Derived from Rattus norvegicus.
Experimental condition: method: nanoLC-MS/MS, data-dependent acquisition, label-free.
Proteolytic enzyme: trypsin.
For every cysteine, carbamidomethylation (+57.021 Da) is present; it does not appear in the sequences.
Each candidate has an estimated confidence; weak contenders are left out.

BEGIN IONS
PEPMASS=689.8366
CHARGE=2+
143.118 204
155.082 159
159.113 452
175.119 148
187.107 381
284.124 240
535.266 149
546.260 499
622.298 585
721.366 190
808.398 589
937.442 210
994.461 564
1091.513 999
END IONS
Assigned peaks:
175.119 y1
535.266 y4
622.298 y5
721.366 y6
808.398 y7
937.442 y8
994.461 y9
1091.513 y10
546.260 y10++
187.107 b2
159.113 a2
155.082 int(PG)
284.124 int(PGE)
Leading candidate: SVTPGESVSLSCR
Probability correct: 99%
Next best: none close
Theoretical neutral mass: 1377.6558 Da | Mass error: +2.0 ppm | Cleavages seen: 9 of 12 | Precursor neutral mass: 1377.659 Da | Specificity: one end was not made by the enzyme | Order taken from the database: S1-V2, L10-C12